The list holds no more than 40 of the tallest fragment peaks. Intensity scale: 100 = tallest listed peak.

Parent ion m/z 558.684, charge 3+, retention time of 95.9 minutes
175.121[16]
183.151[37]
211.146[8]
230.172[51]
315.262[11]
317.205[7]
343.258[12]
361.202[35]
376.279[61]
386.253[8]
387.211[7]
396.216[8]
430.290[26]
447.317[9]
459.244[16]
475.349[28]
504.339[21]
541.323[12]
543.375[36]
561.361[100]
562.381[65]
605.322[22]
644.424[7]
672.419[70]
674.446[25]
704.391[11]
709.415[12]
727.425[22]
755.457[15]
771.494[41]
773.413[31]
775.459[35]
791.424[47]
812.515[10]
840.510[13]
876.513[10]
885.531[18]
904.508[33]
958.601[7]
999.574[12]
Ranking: {"(+229.16)-SLLEVNNLSVK(+229.16)": 0.99}
Molecular formula: C69[13C]8H134N16[15N]2O22
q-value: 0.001
Protein: Nickel import system ATP-binding protein NikD (Dhaf_1274, B8G213)
Position in protein: 2-12
Protein's organism: Desulfitobacterium hafniense
Residues whose order the peaks leave open: none
Ion assignments: {"230.172": "intact tag", "317.205": "b_1", "376.279": "y_1", "386.253": "y_5-18^2", "430.290": "b_2", "475.349": "y_2", "543.375": "b_3", "562.381": "y_3", "644.424": "a_4", "672.419": "b_4", "771.494": "b_5", "885.531": "b_6", "999.574": "b_7"}

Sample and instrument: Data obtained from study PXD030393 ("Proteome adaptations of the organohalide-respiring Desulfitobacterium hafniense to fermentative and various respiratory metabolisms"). This one is from Desulfitobacterium hafniense DCB-2. Recorded for this sample: strain: DCB-2; material: cells; extract: OFF-Gel peptide fraction; fraction: 07. The protease used was trypsin. For these measurements the instrument was Orbitrap Fusion Lumos and fragmentation was done by HCD.